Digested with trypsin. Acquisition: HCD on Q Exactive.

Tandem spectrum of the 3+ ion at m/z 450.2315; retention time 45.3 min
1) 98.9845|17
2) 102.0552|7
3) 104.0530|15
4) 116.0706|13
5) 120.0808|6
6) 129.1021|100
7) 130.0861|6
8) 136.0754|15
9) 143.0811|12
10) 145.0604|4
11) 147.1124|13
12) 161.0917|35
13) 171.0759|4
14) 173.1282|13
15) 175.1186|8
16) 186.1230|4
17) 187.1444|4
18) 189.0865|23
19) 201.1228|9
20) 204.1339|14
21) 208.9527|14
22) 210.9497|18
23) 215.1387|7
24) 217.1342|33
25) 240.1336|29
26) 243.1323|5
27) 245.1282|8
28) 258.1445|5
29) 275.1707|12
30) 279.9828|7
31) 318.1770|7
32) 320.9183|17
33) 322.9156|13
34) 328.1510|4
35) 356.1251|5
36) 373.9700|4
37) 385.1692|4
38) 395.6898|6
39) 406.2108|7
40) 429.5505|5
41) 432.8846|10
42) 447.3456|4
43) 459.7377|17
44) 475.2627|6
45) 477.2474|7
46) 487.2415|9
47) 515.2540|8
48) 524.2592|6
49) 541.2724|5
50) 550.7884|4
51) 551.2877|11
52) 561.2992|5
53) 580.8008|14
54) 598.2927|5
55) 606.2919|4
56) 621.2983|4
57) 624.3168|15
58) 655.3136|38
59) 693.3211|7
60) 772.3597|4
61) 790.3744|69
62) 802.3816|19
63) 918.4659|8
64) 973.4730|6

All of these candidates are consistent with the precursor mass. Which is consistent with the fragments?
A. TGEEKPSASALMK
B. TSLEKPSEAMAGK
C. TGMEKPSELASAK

B
The counts of b and y ions that match are 2 for A, 15 for B and 4 for C.

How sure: confident, 99%
Peak annotations:
ion	m/z
E immonium	102.06
M immonium	104.05
y1-H2O	129.10
y1-NH3	130.09
y1	147.11
a2	161.09
b2-H2O	171.08
y2-H2O	186.12
b2	189.09
y2	204.13
y3-NH3	258.14
y3	275.17
internal PSEA	385.17
y8 2+	395.69
y4	406.21
y9 2+	459.74
y5	477.25
y10-H2O 2+	515.25
y10 2+	524.26
y11 2+	580.80
y6	606.29
y12 2+	624.32
y7	693.32
y8-H2O	772.36
y8	790.37
y9	918.47